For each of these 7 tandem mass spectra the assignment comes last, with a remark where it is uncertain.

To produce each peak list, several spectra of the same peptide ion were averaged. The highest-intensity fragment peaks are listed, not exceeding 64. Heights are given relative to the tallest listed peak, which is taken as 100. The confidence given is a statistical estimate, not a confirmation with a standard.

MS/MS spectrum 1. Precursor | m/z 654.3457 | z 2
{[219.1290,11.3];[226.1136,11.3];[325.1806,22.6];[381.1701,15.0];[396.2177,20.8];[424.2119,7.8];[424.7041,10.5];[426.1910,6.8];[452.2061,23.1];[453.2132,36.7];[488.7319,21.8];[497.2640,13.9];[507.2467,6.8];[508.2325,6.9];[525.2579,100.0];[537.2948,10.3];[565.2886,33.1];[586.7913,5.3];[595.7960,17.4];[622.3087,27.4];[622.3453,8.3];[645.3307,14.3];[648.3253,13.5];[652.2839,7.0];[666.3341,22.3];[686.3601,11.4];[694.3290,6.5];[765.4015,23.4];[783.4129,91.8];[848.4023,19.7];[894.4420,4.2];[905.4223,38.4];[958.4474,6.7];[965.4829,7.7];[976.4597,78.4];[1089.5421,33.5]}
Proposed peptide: PQVAEPPEGALTV
Estimated confidence: 0.99
Close rivals: -
Fragment ions:
{[219.1290,11.3] y(2)+;[226.1136,11.3] b(2)+;[325.1806,22.6] b(3)+;[381.1701,15.0] PPEG internal;[396.2177,20.8] b(4)+;[424.2119,7.8] none;[424.7041,10.5] none;[426.1910,6.8] none;[452.2061,23.1] PPEGA internal;[453.2132,36.7] none;[488.7319,21.8] none;[497.2640,13.9] a(5)+;[507.2467,6.8] b(5)-H2O+;[508.2325,6.9] b(5)-NH3+;[525.2579,100.0] b(5)+;[537.2948,10.3] none;[565.2886,33.1] PPEGAL internal;[586.7913,5.3] none;[595.7960,17.4] none;[622.3087,27.4] b(6)+;[622.3453,8.3] none;[645.3307,14.3] parent-H2O++;[648.3253,13.5] none;[652.2839,7.0] none;[666.3341,22.3] none;[686.3601,11.4] y(7)+;[694.3290,6.5] none;[765.4015,23.4] y(8)-H2O+;[783.4129,91.8] y(8)+;[848.4023,19.7] b(8)+;[894.4420,4.2] y(9)-H2O+;[905.4223,38.4] b(9)+;[958.4474,6.7] b(10)-H2O+;[965.4829,7.7] y(10)-H2O+;[976.4597,78.4] b(10)+;[1089.5421,33.5] b(11)+}

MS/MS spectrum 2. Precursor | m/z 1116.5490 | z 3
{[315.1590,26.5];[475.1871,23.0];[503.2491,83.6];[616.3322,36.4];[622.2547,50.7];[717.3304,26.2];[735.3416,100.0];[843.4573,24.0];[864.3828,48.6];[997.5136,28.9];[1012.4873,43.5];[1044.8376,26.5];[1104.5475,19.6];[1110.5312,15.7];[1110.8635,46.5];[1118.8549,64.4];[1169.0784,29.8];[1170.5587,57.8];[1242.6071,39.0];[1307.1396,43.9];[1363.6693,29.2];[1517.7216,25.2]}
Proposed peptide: NTVC[+57.0215]FIEFEDVNAATSVHQTLQGAVIPSSGR
Estimated confidence: 0.90
Close rivals: -
Fragment ions:
{[315.1590,26.5] b(3)+;[475.1871,23.0] b(4)+;[503.2491,83.6] y(5)+;[616.3322,36.4] y(6)+;[622.2547,50.7] b(5)+;[717.3304,26.2] b(6)-H2O+;[735.3416,100.0] b(6)+;[843.4573,24.0] y(9)+;[864.3828,48.6] b(7)+;[997.5136,28.9] y(20)++;[1012.4873,43.5] none;[1044.8376,26.5] y(29)+++;[1104.5475,19.6] y(22)++;[1110.5312,15.7] parent-H2O+++;[1110.8635,46.5] parent-NH3+++;[1118.8549,64.4] none;[1169.0784,29.8] y(23)++;[1170.5587,57.8] none;[1242.6071,39.0] y(24)++;[1307.1396,43.9] y(25)++;[1363.6693,29.2] y(26)++;[1517.7216,25.2] none}

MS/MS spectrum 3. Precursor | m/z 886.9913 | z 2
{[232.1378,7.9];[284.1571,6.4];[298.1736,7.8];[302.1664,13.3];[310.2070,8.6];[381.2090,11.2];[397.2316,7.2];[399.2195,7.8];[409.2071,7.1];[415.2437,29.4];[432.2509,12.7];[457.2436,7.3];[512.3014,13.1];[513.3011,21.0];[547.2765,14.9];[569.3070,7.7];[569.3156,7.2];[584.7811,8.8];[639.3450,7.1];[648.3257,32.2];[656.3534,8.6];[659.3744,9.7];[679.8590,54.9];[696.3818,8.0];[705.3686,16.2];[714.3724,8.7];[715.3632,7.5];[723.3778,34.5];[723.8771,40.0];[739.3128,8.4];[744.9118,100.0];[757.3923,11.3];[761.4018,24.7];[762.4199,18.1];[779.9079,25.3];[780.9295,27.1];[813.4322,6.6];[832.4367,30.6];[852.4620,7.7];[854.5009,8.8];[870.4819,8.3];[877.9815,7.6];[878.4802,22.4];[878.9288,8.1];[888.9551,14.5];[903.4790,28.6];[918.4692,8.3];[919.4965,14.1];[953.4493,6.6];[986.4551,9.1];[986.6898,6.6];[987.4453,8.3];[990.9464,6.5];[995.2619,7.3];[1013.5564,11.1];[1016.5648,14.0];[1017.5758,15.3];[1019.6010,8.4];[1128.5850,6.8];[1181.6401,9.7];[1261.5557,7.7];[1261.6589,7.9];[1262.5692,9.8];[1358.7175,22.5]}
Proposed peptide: LTLSPSGTLAAITDSLGR
Estimated confidence: 0.99
Close rivals: -
Fragment ions:
{[232.1378,7.9] y(2)+;[284.1571,6.4] TLS-H2O internal;[298.1736,7.8] LSP internal;[302.1664,13.3] TLS internal;[310.2070,8.6] b(3)-H2O+;[381.2090,11.2] none;[397.2316,7.2] none;[399.2195,7.8] TLSP internal;[409.2071,7.1] none;[415.2437,29.4] b(4)+;[432.2509,12.7] y(4)+;[457.2436,7.3] none;[512.3014,13.1] b(5)+;[513.3011,21.0] none;[547.2765,14.9] y(5)+;[569.3070,7.7] none;[569.3156,7.2] none;[584.7811,8.8] none;[639.3450,7.1] none;[648.3257,32.2] y(6)+;[656.3534,8.6] b(7)+;[659.3744,9.7] none;[679.8590,54.9] y(14)++;[696.3818,8.0] none;[705.3686,16.2] none;[714.3724,8.7] y(15)-H2O++;[715.3632,7.5] none;[723.3778,34.5] y(15)++;[723.8771,40.0] y(15)++ isotope;[739.3128,8.4] none;[744.9118,100.0] none;[757.3923,11.3] b(8)+;[761.4018,24.7] y(7)+;[762.4199,18.1] none;[779.9079,25.3] y(16)++;[780.9295,27.1] none;[813.4322,6.6] none;[832.4367,30.6] y(8)+;[852.4620,7.7] b(9)-H2O+;[854.5009,8.8] none;[870.4819,8.3] b(9)+;[877.9815,7.6] parent-H2O++;[878.4802,22.4] parent-NH3++;[878.9288,8.1] none;[888.9551,14.5] none;[903.4790,28.6] y(9)+;[918.4692,8.3] none;[919.4965,14.1] none;[953.4493,6.6] none;[986.4551,9.1] none;[986.6898,6.6] none;[987.4453,8.3] none;[990.9464,6.5] none;[995.2619,7.3] none;[1013.5564,11.1] none;[1016.5648,14.0] y(10)+;[1017.5758,15.3] y(10)+ isotope;[1019.6010,8.4] none;[1128.5850,6.8] none;[1181.6401,9.7] none;[1261.5557,7.7] none;[1261.6589,7.9] y(13)+;[1262.5692,9.8] none;[1358.7175,22.5] y(14)+}

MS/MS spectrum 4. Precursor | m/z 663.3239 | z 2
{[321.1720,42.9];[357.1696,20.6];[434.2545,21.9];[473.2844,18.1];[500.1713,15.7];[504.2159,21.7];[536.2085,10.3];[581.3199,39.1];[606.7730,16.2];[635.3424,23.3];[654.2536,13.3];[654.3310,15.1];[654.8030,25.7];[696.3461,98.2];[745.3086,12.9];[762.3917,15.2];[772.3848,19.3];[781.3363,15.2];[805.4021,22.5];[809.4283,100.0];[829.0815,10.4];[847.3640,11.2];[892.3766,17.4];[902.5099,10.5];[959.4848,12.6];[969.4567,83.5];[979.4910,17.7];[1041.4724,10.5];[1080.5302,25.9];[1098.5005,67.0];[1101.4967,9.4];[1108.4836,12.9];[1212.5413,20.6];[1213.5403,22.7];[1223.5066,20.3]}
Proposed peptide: LNEC[+57.0215]LDFISSK
Estimated confidence: 0.99
Close rivals: -
Fragment ions:
{[321.1720,42.9] y(3)+;[357.1696,20.6] b(3)+;[434.2545,21.9] y(4)+;[473.2844,18.1] none;[500.1713,15.7] b(4)-NH3+;[504.2159,21.7] none;[536.2085,10.3] C[+57.0215]LDF internal;[581.3199,39.1] y(5)+;[606.7730,16.2] y(10)++;[635.3424,23.3] none;[654.2536,13.3] none;[654.3310,15.1] none;[654.8030,25.7] parent-NH3++;[696.3461,98.2] y(6)+;[745.3086,12.9] b(6)+;[762.3917,15.2] none;[772.3848,19.3] none;[781.3363,15.2] none;[805.4021,22.5] none;[809.4283,100.0] y(7)+;[829.0815,10.4] none;[847.3640,11.2] none;[892.3766,17.4] b(7)+;[902.5099,10.5] none;[959.4848,12.6] none;[969.4567,83.5] y(8)+;[979.4910,17.7] none;[1041.4724,10.5] none;[1080.5302,25.9] none;[1098.5005,67.0] y(9)+;[1101.4967,9.4] none;[1108.4836,12.9] none;[1212.5413,20.6] y(10)+;[1213.5403,22.7] y(10)+ isotope;[1223.5066,20.3] none}

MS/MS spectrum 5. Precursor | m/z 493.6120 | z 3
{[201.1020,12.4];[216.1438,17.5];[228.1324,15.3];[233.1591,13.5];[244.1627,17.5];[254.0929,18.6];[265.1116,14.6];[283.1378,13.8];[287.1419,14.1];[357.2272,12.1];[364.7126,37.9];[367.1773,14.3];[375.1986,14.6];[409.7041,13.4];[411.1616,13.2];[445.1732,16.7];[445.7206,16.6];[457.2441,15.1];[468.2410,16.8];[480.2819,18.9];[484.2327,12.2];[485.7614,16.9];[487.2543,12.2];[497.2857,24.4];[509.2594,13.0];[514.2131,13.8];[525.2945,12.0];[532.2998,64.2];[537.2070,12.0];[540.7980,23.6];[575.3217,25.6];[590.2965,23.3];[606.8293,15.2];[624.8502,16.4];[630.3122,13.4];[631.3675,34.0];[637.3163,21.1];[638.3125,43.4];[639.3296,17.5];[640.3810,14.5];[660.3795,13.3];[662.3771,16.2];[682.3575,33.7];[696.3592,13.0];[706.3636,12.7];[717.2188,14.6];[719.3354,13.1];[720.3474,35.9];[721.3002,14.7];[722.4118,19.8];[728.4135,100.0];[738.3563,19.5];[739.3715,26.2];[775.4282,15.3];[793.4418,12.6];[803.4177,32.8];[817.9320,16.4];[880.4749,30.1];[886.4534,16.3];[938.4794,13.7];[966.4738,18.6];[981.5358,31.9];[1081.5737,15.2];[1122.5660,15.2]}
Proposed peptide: LGVEVTSAHDLLPK
Estimated confidence: 0.99
Close rivals: -
Fragment ions:
{[201.1020,12.4] none;[216.1438,17.5] none;[228.1324,15.3] none;[233.1591,13.5] none;[244.1627,17.5] y(2)+;[254.0929,18.6] none;[265.1116,14.6] none;[283.1378,13.8] none;[287.1419,14.1] none;[357.2272,12.1] none;[364.7126,37.9] none;[367.1773,14.3] none;[375.1986,14.6] none;[409.7041,13.4] none;[411.1616,13.2] SAHD internal;[445.1732,16.7] none;[445.7206,16.6] none;[457.2441,15.1] none;[468.2410,16.8] none;[480.2819,18.9] b(5)-H2O+;[484.2327,12.2] none;[485.7614,16.9] none;[487.2543,12.2] none;[497.2857,24.4] none;[509.2594,13.0] none;[514.2131,13.8] none;[525.2945,12.0] none;[532.2998,64.2] none;[537.2070,12.0] none;[540.7980,23.6] y(10)++;[575.3217,25.6] none;[590.2965,23.3] none;[606.8293,15.2] none;[624.8502,16.4] none;[630.3122,13.4] none;[631.3675,34.0] none;[637.3163,21.1] none;[638.3125,43.4] none;[639.3296,17.5] none;[640.3810,14.5] none;[660.3795,13.3] none;[662.3771,16.2] none;[682.3575,33.7] none;[696.3592,13.0] none;[706.3636,12.7] none;[717.2188,14.6] none;[719.3354,13.1] none;[720.3474,35.9] none;[721.3002,14.7] none;[722.4118,19.8] y(6)+;[728.4135,100.0] none;[738.3563,19.5] none;[739.3715,26.2] none;[775.4282,15.3] y(7)-H2O+;[793.4418,12.6] y(7)+;[803.4177,32.8] none;[817.9320,16.4] none;[880.4749,30.1] y(8)+;[886.4534,16.3] none;[938.4794,13.7] none;[966.4738,18.6] none;[981.5358,31.9] y(9)+;[1081.5737,15.2] none;[1122.5660,15.2] b(11)+}

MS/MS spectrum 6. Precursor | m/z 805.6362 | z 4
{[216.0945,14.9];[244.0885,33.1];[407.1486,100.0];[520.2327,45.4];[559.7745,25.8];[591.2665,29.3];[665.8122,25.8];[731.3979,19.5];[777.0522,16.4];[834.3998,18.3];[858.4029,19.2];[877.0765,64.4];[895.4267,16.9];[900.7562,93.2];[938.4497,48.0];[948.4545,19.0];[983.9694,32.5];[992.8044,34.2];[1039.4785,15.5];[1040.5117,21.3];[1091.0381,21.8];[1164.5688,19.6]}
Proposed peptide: NEYLAGDEFTLADLSHLPNSHYIVN[+0.9840]TER
Estimated confidence: 0.55
Close rivals: NEYLAGDEFTLADLSHLPN[+0.9840]SHYIVNTER (0.35)
The peaks do not settle the modification site.
Fragment ions for the leading candidate:
{[216.0945,14.9] a(2)+;[244.0885,33.1] b(2)+;[407.1486,100.0] b(3)+;[520.2327,45.4] b(4)+;[559.7745,25.8] none;[591.2665,29.3] b(5)+;[665.8122,25.8] y(11)++;[731.3979,19.5] none;[777.0522,16.4] none;[834.3998,18.3] y(14)++;[858.4029,19.2] none;[877.0765,64.4] y(23)+++;[895.4267,16.9] none;[900.7562,93.2] b(24)+++;[938.4497,48.0] y(25)+++;[948.4545,19.0] y(16)++;[983.9694,32.5] y(17)++;[992.8044,34.2] y(26)+++;[1039.4785,15.5] none;[1040.5117,21.3] y(18)++;[1091.0381,21.8] y(19)++;[1164.5688,19.6] y(20)++}

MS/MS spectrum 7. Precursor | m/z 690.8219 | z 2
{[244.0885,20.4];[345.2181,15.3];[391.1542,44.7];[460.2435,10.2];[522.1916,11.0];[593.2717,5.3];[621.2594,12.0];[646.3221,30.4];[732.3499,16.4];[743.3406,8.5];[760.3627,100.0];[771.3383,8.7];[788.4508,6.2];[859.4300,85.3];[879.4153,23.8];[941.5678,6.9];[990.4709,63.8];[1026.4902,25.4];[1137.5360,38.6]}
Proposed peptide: NEFMVNWDGLR
Estimated confidence: 0.99
Close rivals: -
Fragment ions:
{[244.0885,20.4] b(2)+;[345.2181,15.3] y(3)+;[391.1542,44.7] b(3)+;[460.2435,10.2] y(4)+;[522.1916,11.0] b(4)+;[593.2717,5.3] a(5)+;[621.2594,12.0] b(5)+;[646.3221,30.4] y(5)+;[732.3499,16.4] none;[743.3406,8.5] y(6)-NH3+;[760.3627,100.0] y(6)+;[771.3383,8.7] none;[788.4508,6.2] none;[859.4300,85.3] y(7)+;[879.4153,23.8] none;[941.5678,6.9] none;[990.4709,63.8] y(8)+;[1026.4902,25.4] none;[1137.5360,38.6] y(9)+}

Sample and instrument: Derived from Zea mays. Fragmentation type: CID.